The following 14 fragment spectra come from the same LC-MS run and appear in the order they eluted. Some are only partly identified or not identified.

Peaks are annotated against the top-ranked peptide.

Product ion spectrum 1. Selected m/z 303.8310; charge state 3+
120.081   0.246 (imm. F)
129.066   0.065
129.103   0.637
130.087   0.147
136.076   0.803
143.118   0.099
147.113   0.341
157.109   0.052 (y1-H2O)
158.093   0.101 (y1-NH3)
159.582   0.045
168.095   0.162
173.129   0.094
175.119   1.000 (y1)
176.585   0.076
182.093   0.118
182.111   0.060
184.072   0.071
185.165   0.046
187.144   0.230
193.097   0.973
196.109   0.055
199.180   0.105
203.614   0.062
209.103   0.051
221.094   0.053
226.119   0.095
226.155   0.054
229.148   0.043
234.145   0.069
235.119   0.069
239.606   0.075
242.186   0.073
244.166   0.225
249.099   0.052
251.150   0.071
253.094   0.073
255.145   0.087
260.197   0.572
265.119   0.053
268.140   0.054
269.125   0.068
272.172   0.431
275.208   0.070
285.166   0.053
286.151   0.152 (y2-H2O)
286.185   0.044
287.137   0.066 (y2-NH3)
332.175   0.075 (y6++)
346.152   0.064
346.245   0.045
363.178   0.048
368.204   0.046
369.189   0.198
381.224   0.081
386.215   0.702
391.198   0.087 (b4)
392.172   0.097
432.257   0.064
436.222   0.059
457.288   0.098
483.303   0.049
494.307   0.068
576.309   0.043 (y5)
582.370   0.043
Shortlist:
1) VFSGKSER (prob. 85%)
2) other (prob. 15%)

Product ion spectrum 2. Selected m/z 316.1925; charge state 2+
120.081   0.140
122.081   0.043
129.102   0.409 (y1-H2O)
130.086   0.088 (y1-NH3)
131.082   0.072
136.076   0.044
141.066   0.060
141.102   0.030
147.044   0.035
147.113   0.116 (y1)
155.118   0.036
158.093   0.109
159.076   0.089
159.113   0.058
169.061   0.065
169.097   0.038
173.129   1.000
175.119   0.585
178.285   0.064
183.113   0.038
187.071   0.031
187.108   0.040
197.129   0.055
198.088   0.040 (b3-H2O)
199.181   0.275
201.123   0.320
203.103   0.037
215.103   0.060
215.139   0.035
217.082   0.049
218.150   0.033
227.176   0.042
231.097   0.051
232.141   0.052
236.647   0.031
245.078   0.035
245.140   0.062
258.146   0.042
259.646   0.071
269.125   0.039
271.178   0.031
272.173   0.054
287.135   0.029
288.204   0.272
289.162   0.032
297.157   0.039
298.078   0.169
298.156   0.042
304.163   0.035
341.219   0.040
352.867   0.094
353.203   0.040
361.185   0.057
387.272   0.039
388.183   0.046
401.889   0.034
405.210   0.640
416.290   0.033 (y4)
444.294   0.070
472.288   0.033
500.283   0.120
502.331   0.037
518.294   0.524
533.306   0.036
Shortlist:
1) GSALGVK (prob. 85%)
2) other (prob. 15%)

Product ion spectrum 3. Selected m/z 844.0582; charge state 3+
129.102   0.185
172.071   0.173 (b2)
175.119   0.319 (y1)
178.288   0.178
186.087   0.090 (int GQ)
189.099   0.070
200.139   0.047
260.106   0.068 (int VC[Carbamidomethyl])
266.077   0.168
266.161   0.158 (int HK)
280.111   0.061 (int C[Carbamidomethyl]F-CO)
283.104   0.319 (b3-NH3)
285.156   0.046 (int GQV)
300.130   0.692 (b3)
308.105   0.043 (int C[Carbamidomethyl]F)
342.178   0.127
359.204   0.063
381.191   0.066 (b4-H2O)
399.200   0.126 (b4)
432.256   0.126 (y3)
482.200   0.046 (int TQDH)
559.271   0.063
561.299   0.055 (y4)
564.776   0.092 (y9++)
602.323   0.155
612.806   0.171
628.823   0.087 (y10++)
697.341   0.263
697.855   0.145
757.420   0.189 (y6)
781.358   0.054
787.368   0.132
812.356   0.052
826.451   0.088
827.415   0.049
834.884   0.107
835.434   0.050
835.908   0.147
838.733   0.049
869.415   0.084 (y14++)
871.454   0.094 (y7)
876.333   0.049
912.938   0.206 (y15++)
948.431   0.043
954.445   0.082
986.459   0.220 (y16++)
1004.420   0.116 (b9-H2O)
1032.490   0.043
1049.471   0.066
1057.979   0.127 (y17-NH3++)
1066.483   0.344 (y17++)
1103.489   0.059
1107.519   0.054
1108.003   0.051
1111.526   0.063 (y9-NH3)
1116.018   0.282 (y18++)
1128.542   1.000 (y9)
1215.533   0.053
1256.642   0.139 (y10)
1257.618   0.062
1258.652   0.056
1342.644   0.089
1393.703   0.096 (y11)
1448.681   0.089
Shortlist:
1) NGQVC[Carbamidomethyl]FSTQDHKPC[Carbamidomethyl]NPVEKER (prob. 99%)

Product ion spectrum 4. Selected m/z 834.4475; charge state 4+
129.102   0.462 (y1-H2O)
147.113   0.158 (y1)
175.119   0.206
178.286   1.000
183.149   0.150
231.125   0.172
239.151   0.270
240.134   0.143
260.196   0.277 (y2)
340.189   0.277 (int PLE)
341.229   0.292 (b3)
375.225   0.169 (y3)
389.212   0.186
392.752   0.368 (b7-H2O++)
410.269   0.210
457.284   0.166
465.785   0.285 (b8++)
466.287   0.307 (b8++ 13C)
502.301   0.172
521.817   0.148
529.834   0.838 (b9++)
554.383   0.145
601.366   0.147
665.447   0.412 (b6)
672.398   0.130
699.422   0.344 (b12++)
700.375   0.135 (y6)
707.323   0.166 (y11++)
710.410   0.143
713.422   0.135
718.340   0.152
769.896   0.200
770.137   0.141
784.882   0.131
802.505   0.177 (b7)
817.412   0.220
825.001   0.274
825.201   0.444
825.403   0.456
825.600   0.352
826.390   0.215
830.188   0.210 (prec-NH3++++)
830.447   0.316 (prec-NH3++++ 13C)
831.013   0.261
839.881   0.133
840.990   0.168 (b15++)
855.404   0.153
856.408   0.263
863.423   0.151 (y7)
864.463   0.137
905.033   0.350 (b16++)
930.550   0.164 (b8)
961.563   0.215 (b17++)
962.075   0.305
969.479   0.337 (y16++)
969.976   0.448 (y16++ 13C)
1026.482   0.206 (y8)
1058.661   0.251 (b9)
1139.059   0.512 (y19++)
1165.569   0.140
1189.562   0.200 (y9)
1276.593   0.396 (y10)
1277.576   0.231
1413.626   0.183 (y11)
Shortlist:
1) LARPVKHQKPLEPSVQLHSYYYSTHDLK (prob. 99%)

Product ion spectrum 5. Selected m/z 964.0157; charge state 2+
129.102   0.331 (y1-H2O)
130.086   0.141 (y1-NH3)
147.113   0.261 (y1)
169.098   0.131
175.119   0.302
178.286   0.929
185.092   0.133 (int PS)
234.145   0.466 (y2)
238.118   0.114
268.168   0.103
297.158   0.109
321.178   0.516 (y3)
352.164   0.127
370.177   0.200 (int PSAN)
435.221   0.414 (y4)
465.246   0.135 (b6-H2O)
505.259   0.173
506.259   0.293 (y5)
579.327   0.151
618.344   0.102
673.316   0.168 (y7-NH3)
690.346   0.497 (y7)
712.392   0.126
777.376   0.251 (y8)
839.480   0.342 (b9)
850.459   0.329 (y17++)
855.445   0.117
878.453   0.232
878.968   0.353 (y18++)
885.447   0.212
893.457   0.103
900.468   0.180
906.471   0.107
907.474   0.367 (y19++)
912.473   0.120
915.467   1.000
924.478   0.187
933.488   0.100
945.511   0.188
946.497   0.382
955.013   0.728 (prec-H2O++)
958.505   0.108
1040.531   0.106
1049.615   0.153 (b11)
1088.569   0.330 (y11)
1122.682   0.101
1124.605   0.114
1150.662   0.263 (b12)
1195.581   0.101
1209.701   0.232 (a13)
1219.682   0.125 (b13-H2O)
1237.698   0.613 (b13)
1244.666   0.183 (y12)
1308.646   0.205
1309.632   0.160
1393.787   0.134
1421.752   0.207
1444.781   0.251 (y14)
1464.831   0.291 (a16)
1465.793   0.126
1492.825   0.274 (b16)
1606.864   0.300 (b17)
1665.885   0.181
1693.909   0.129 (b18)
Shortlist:
1) LGGPSASLRPLTSPSANSSK (prob. 99%)

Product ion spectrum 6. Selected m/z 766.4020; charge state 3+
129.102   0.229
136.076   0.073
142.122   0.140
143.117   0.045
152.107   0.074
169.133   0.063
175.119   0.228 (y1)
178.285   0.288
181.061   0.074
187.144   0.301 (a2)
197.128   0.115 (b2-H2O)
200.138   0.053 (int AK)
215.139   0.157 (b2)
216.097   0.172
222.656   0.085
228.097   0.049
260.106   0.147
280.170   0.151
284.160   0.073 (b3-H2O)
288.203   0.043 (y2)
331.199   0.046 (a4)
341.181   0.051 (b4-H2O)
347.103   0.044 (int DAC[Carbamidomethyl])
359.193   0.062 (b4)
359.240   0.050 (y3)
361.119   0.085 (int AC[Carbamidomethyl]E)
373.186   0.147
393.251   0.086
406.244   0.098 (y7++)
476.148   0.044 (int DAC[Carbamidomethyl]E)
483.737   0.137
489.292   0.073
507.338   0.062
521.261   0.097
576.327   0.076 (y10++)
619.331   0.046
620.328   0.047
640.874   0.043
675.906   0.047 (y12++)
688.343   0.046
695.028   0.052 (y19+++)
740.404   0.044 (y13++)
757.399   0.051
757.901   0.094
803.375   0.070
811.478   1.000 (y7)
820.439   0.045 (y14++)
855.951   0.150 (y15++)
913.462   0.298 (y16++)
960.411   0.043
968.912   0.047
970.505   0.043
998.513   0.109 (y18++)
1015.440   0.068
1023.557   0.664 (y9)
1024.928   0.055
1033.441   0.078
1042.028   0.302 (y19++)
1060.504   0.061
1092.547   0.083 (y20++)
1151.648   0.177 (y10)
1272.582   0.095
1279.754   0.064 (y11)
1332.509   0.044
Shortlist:
1) LTSGIDAC[Carbamidomethyl]EAKKPDPNQLALR (prob. 99%)

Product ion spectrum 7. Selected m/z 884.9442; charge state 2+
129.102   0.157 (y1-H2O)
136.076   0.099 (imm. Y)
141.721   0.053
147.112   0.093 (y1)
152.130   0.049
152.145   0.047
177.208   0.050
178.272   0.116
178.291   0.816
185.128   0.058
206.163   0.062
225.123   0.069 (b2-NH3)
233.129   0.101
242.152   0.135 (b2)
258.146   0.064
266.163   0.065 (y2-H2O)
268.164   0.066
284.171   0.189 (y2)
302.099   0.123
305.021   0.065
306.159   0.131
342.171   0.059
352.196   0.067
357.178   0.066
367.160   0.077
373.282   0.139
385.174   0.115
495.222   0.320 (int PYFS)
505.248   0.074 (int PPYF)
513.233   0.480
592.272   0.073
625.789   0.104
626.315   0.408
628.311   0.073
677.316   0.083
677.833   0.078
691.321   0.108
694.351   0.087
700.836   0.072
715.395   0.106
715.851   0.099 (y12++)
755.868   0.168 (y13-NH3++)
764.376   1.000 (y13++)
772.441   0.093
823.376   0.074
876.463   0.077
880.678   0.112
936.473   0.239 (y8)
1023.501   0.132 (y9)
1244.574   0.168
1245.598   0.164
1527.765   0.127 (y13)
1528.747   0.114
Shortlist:
1) LQPPYFSPPSSFHHK (prob. 90%)

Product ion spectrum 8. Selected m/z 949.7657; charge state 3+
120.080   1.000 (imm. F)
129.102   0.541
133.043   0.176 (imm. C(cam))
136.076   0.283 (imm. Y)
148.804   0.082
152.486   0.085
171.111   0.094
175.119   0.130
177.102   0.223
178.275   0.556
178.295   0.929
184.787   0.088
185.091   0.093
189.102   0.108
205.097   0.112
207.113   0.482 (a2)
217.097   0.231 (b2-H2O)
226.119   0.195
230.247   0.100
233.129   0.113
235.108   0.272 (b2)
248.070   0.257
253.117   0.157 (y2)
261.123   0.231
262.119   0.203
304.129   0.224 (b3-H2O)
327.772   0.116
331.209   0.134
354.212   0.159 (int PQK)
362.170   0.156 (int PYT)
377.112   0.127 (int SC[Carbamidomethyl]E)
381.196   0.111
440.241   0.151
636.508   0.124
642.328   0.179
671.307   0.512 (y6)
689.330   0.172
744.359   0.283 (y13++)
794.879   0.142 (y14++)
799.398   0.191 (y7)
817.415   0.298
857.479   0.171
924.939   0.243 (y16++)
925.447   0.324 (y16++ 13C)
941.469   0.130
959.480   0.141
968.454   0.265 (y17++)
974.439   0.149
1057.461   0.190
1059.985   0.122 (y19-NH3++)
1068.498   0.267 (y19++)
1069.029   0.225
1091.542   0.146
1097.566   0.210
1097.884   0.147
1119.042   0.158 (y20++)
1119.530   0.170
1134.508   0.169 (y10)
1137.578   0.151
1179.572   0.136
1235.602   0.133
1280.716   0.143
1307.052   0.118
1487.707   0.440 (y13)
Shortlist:
1) FSSC[Carbamidomethyl]ETSLSPYTPQKDGYKPFSSFS (prob. 90%)

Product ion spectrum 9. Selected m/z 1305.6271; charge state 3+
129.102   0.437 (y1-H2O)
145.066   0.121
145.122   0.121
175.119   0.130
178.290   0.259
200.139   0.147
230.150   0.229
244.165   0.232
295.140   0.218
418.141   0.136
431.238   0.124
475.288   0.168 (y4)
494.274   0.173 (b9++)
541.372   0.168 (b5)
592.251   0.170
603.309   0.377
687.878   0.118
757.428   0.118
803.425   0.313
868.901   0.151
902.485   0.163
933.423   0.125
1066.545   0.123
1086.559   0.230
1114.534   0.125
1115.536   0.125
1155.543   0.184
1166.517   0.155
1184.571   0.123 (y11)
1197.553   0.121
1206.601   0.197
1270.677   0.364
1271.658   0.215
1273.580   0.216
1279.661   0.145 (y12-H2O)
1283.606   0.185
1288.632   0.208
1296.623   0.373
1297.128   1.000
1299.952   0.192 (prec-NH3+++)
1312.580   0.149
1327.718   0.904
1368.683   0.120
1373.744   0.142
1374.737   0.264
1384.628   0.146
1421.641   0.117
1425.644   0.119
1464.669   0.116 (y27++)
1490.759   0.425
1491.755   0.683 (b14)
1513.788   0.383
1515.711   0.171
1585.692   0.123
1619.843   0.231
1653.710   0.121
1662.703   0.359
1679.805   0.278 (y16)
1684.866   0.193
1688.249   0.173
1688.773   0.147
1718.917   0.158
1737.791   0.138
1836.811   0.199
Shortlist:
1) VLTKVTDETSGC[Carbamidomethyl]SLTC[Carbamidomethyl]AQFHPDGLIFGTGTMDSQIK (prob. 60%)
2) other (prob. 40%)

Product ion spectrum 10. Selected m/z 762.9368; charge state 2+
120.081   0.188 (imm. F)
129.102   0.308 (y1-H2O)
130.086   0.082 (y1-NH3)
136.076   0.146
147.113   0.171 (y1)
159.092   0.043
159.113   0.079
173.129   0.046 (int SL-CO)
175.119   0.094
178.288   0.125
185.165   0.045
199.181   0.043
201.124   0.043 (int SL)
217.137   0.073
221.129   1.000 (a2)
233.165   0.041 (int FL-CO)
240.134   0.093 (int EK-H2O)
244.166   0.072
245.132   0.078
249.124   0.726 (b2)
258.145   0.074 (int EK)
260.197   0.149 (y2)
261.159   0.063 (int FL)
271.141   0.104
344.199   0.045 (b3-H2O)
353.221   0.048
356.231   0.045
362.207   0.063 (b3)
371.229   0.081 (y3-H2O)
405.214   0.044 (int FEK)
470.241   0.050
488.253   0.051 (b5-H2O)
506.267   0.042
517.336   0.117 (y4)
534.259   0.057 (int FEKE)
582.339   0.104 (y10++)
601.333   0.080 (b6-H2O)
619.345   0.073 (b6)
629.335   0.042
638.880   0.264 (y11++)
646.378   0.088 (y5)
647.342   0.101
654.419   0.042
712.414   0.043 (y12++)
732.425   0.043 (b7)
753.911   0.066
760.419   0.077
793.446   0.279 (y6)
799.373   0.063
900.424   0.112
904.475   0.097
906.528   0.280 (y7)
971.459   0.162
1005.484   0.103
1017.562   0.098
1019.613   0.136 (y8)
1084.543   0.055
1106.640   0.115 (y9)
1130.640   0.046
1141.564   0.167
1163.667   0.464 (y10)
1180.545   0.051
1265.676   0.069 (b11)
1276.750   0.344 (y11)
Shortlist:
1) TFLGSLIFEKEIK (prob. 99%)
Likely co-fragmented peptide: VGNLGLATSFFNER, charge 2, m/z 762.89; its peaks: 175.119: y1, 271.141: b3, 799.373: y6, 900.424: y7, 971.459: y8, 1084.543: y9, 1141.564: y10

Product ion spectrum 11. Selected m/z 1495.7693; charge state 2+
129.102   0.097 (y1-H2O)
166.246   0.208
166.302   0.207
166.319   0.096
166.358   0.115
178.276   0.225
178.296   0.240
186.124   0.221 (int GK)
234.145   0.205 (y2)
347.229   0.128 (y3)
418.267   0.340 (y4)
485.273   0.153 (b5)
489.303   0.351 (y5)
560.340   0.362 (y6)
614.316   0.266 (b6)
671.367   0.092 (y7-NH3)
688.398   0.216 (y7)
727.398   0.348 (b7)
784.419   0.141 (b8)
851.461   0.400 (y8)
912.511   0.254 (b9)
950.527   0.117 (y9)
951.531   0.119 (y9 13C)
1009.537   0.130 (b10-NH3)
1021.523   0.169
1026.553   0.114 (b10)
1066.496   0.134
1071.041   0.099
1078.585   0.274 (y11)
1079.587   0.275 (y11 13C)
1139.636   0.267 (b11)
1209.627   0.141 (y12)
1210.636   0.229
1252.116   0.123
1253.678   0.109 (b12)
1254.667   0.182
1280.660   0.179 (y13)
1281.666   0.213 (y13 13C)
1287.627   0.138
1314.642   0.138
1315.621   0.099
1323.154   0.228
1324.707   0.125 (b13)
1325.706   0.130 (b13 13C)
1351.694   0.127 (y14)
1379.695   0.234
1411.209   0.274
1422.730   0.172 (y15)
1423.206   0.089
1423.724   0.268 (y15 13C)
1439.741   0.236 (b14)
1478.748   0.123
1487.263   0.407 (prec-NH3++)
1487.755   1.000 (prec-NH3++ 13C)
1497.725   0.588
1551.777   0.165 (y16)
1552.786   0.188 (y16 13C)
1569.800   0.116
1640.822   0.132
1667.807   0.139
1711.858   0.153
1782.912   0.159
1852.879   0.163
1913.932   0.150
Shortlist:
1) AVGKEELGKNINADEAAAMGAVYQAAALSK (prob. 99%)

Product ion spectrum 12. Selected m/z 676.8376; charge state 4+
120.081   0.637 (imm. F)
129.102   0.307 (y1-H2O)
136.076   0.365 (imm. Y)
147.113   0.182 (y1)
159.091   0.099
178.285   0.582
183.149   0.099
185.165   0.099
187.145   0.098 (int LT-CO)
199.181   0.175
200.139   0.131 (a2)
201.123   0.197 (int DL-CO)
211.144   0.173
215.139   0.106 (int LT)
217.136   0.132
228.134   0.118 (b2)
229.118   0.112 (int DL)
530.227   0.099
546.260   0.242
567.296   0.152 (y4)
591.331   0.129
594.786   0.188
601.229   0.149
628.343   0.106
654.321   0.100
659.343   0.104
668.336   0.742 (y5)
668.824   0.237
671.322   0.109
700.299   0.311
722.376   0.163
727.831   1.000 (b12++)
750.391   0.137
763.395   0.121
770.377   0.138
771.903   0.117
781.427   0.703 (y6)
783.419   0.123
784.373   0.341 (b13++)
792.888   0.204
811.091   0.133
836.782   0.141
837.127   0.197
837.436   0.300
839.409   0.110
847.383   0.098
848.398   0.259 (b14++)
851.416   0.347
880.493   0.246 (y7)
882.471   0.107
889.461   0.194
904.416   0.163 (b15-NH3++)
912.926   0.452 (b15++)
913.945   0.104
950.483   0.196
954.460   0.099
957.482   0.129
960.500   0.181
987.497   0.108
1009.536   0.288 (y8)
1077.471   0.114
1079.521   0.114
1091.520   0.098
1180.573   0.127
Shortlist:
1) NLGKVDRDDYYDLQEVLTC[Carbamidomethyl]LFK (prob. 90%)

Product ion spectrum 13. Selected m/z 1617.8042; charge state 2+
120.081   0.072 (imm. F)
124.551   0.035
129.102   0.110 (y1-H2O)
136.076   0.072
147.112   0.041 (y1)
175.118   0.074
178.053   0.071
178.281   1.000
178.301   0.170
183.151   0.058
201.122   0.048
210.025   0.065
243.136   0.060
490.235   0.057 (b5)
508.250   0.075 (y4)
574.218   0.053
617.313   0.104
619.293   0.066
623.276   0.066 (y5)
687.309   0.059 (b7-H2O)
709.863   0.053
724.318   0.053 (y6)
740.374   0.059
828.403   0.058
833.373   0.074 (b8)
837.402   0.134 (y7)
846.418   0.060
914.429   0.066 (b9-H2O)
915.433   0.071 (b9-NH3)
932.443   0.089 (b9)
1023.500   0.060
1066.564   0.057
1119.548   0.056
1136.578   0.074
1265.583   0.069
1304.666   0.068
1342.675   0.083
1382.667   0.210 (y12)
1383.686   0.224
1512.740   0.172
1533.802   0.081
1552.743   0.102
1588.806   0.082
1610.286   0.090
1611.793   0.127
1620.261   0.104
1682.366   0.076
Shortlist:
1) STMVAQSQVGFIDFIVEPTFTVLTDMTEK (prob. 90%)

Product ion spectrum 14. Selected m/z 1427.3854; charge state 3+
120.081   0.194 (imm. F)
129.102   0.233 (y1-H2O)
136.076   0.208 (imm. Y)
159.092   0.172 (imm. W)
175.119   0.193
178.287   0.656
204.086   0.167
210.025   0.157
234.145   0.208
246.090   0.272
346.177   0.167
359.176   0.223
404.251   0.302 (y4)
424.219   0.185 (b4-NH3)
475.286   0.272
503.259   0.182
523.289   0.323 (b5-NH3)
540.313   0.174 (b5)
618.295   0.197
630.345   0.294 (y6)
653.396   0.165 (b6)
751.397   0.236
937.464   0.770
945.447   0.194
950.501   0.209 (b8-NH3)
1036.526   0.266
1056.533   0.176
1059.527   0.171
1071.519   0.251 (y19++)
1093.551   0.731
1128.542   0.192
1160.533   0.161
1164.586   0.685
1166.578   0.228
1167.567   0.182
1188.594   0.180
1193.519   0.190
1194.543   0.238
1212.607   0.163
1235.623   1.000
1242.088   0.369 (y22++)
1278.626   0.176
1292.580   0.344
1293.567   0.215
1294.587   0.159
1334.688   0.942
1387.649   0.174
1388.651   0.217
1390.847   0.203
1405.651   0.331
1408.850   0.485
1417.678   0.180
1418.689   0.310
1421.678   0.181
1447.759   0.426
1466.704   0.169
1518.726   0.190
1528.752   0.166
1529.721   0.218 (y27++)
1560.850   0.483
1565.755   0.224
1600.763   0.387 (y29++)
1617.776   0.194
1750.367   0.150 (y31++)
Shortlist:
1) QLQAVLQWIAASQFNVPMLYFMGDDDGQLEKLPEVSAK (prob. 60%)
2) other (prob. 40%)

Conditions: The biological material was derived from Mus musculus. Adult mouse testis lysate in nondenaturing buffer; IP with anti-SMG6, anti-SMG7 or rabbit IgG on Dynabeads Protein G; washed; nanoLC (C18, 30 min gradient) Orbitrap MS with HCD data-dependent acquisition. The sample: material: chromatoid body from testis; genotype: control (Smg6 floxed, Ngn3-Cre negative); extract: DDX4 immunoprecipitation (chromatoid body isolation). Protease used: trypsin. Note that the data were acquired on LTQ Orbitrap Elite with HCD fragmentation.